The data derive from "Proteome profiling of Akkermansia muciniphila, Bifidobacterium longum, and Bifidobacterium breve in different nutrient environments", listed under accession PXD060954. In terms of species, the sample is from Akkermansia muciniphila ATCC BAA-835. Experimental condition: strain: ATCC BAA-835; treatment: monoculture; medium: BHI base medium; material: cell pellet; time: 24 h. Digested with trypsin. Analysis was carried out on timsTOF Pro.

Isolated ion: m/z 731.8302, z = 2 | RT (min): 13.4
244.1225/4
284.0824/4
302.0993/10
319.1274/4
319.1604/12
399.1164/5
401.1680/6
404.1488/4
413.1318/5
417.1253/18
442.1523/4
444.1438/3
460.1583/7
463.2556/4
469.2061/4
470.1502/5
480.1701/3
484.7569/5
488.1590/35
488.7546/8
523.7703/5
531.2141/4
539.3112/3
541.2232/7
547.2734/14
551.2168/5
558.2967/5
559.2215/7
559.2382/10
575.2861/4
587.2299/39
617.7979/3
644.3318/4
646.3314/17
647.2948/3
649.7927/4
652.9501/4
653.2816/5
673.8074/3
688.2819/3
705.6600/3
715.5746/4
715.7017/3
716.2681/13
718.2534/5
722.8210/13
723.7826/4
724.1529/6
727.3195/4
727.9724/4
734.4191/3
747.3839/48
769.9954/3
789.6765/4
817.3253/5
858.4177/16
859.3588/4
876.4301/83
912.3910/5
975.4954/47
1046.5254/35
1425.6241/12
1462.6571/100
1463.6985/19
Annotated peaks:
  319.1604 y3
  547.2734 y5
  646.3314 y6
  747.3839 y7
  876.4301 y8
  975.4954 y9
  1046.5254 y10
  523.7703 y10^2
  302.0993 b3
  417.1253 b4
  488.1590 b5
  587.2299 b6
  716.2681 b7
  817.3253 b8
  858.4177 y8-H2O
  284.0824 b3-H2O
  399.1164 b4-H2O
  470.1502 b5-H2O
  559.2382 a6
  722.8210 precursor-H2O^2
  1462.6571 precursor
  401.1680 internal DDAV
Proposed sequence: GEDDAVETVDLGDK (prob. 0.99)
Mods: none | Elemental formula: C59H95N15O28 | Backbone bonds with an ion: 8 of 13 | Protein match: Peptidoglycan glycosyltransferase (Amuc_0514, B2UNY2)